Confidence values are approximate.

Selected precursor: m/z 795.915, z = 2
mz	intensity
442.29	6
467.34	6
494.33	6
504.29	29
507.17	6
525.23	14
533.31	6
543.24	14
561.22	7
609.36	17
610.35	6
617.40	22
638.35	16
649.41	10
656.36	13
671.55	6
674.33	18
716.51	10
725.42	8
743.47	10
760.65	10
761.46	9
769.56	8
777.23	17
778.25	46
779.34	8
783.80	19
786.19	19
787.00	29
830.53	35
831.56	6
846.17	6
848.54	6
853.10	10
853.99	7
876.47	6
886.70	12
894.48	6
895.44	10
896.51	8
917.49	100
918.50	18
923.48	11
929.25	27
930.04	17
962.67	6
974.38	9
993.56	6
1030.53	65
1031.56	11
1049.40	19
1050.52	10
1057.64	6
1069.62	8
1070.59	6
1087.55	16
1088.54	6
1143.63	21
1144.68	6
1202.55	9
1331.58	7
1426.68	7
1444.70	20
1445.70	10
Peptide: STDGSLLSNVLDEIK (confident, 99%)
Theoretical neutral mass: 1589.8148 Da; Intensity explained: 55%; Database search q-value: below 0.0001; Residues whose order the peaks leave open: S1-S5
Assigned peaks: y4 (504.29); a6 (533.31); b6-H2O (543.24); b6 (561.22); y5 (617.40); b7-H2O (656.36); b7 (674.33); y6 (716.51); y14-H2O++ or b8-H2O (743.47); p-H2O++ (787.00); y7 (830.53); y7 isotope (831.56); y8 (917.49); y8 isotope (918.50); b10 (974.38); y9 (1030.53); y9 isotope (1031.56); b11-H2O (1069.62); b11 (1087.55); b11 isotope (1088.54); y10 (1143.63); y10 isotope (1144.68); b12 (1202.55); b13 (1331.58); b14-H2O (1426.68); b14 (1444.70); b14 isotope (1445.70)

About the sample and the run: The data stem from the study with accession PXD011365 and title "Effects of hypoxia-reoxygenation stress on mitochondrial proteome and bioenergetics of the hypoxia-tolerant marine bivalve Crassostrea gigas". organism=Magallana gigas. Sample details: material: gill mitochondria; extract: phosphoprotein-enriched mitochondrial proteins. The proteins were cleaved with trypsin. Fragments were measured at unit resolution, so match them within 0.5 m/z.